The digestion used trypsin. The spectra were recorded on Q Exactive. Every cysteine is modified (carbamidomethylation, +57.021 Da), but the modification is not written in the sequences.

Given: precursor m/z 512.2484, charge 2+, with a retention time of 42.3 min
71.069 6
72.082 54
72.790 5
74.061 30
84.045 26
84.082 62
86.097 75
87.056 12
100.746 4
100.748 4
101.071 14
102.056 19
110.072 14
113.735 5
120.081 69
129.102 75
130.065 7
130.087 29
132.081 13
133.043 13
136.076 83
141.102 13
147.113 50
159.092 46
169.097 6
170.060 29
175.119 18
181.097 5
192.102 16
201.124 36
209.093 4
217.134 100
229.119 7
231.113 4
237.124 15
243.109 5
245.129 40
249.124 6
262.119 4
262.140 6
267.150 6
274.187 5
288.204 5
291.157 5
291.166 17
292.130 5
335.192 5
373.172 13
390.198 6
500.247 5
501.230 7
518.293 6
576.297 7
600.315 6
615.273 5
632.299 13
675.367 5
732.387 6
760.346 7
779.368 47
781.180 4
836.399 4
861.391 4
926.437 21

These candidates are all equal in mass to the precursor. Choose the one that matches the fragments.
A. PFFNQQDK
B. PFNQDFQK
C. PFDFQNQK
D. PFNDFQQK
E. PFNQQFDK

Selected: A, PFFNQQDK. Counting the matched b and y ions gives 7 for A, 4 for B, 4 for C, 4 for D and 5 for E.

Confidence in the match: firm
Assignments:
84.045 → imm Q-17
84.082 → imm K-17
87.056 → imm N
101.071 → imm Q
120.081 → imm F
129.102 → y1-18
130.087 → y1-17
147.113 → y1
217.134 → a2
245.129 → b2
262.140 → y2
373.172 → y3-17
390.198 → y3
500.247 → y4-18
501.230 → y4-17
615.273 → y5-17
632.299 → y5
779.368 → y6
926.437 → y7